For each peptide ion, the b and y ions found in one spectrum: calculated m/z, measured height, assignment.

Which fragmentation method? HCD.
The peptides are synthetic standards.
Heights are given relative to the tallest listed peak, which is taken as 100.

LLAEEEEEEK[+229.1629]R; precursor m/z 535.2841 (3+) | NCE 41
```text
175.119 / 52 [y1]
227.175 / 22 [b2]
266.692 / 29 [y2++]
331.213 / 11 [y3++]
395.735 / 10 [y4++]
460.256 / 10 [y5++]
524.777 / 15 [y6++]
532.377 / 5 [y2]
589.299 / 26 [y7++]
653.820 / 25 [y8++]
689.338 / 100 [y9++]
745.880 / 20 [y10++]
1048.547 / 3 [y6]
```

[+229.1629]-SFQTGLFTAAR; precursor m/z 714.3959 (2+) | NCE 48
```text
175.119 / 100 [y1]
246.156 / 13 [y2]
317.202 / 74 [b1]
418.241 / 13 [y4]
464.271 / 45 [b2]
565.309 / 8 [y5]
592.329 / 46 [b3]
678.393 / 4 [y6]
693.377 / 27 [b4]
735.415 / 9 [y7]
750.398 / 86 [b5]
836.462 / 13 [y8]
863.482 / 29 [b6]
964.521 / 4 [y9]
1010.551 / 5 [b7]
1111.599 / 5 [b8]
```

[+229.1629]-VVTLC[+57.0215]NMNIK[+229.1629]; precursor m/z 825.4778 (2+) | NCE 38
```text
329.239 / 96 [b1]
376.276 / 100 [y1]
428.307 / 54 [b2]
489.360 / 26 [y2]
529.355 / 49 [b3]
603.403 / 20 [y3]
642.439 / 21 [b4]
734.443 / 12 [y4]
802.469 / 12 [b5]
848.486 / 14 [y5]
916.512 / 16 [b6]
1008.517 / 13 [y6]
1047.553 / 9 [b7]
1121.601 / 6 [y7]
1161.596 / 11 [b8]
1222.649 / 6 [y8]
1321.717 / 8 [y9]
```

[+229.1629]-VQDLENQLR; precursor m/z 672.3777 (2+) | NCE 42
```text
175.119 / 60 [y1]
288.203 / 9 [y2]
329.239 / 32 [b1]
416.262 / 6 [y3]
457.297 / 18 [b2]
530.305 / 26 [y4]
572.324 / 100 [b3]
659.347 / 6 [y5]
685.408 / 28 [b4]
772.431 / 48 [y6]
814.451 / 33 [b5]
887.458 / 8 [y7]
928.494 / 17 [b6]
1015.517 / 11 [y8]
1056.552 / 4 [b7]
```

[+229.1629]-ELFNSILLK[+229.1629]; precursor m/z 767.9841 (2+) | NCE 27
```text
359.213 / 64 [b1]
376.276 / 100 [y1]
472.297 / 57 [b2]
489.360 / 49 [y2]
602.444 / 51 [y3]
619.365 / 35 [b3]
715.528 / 15 [y4]
733.408 / 18 [b4]
802.560 / 14 [y5]
820.440 / 14 [b5]
916.603 / 18 [y6]
933.524 / 21 [b6]
1046.608 / 17 [b7]
1063.671 / 14 [y7]
1159.692 / 13 [b8]
1176.755 / 12 [y8]
```

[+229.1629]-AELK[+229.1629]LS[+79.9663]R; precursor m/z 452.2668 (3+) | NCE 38
```text
175.119 / 28 [y1]
301.207 / 22 [b1]
430.250 / 55 [b2]
450.800 / 100 [b4++]
507.342 / 12 [b5++]
543.334 / 32 [b3]
925.543 / 5 [y5]
```

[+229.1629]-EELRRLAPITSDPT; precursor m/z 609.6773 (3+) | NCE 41
```text
120.066 / 2 [y1]
217.118 / 100 [y2]
332.145 / 3 [y3]
359.213 / 15 [b1]
379.224 / 2 [b4++]
457.274 / 7 [b5++]
488.255 / 34 [b2]
513.817 / 5 [b6++]
549.335 / 6 [b7++]
597.861 / 9 [b8++]
601.339 / 3 [b3]
654.404 / 4 [b9++]
670.388 / 2 [y12++]
704.927 / 4 [b10++]
748.443 / 6 [b11++]
757.441 / 12 [b4]
805.957 / 16 [b12++]
854.483 / 3 [b13++]
1339.769 / 1 [y12]
```

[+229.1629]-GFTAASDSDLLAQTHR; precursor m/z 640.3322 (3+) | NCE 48
```text
175.119 / 59 [y1]
287.192 / 24 [b1]
312.178 / 15 [y2]
413.226 / 17 [y3]
434.260 / 41 [b2]
535.308 / 82 [b3]
541.284 / 13 [y4]
606.345 / 100 [b4]
612.321 / 52 [y5]
677.382 / 40 [b5]
725.405 / 27 [y6]
764.414 / 7 [b6]
838.489 / 7 [y7]
879.441 / 15 [b7]
953.516 / 3 [y8]
966.473 / 2 [b8]
1040.548 / 2 [y9]
1081.500 / 17 [b9]
```

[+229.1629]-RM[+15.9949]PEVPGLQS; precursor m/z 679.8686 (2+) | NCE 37
```text
106.050 / 10 [y1]
234.108 / 32 [y2]
347.193 / 5 [y3]
386.271 / 24 [b1]
404.214 / 1 [y4]
429.739 / 12 [b5++]
478.265 / 9 [b6++]
501.267 / 100 [y5]
506.776 / 42 [b7++]
533.307 / 4 [b2]
563.318 / 24 [b8++]
600.335 / 9 [y6]
627.347 / 23 [b9++]
630.359 / 3 [b3]
759.402 / 42 [b4]
826.430 / 5 [y8]
858.471 / 27 [b5]
1012.545 / 18 [b7]
1125.629 / 17 [b8]
```

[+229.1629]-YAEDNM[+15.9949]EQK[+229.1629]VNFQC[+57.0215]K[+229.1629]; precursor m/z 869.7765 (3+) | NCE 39
```text
376.276 / 48 [y1]
393.234 / 80 [b1]
464.271 / 36 [b2]
536.306 / 54 [y2]
593.313 / 31 [b3]
664.365 / 31 [y3]
691.405 / 11 [y7++]
708.340 / 100 [b4]
755.434 / 18 [y8++]
792.392 / 4 [b9++]
811.433 / 40 [y4]
819.956 / 9 [y9++]
822.383 / 33 [b5]
841.927 / 2 [b10++]
925.476 / 56 [y5]
969.419 / 5 [b6]
1024.545 / 33 [y6]
```

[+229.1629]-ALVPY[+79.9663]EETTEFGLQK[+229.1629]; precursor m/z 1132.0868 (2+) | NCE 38
```text
301.207 / 49 [b1]
376.276 / 30 [y1]
414.291 / 100 [b2]
504.334 / 16 [y2]
513.360 / 77 [b3]
617.418 / 6 [y3]
674.440 / 17 [y4]
821.508 / 15 [y5]
875.911 / 2 [y12++]
950.551 / 6 [y6]
1051.599 / 5 [y7]
1152.646 / 5 [y8]
1281.689 / 3 [y9]
1750.814 / 10 [y12]
```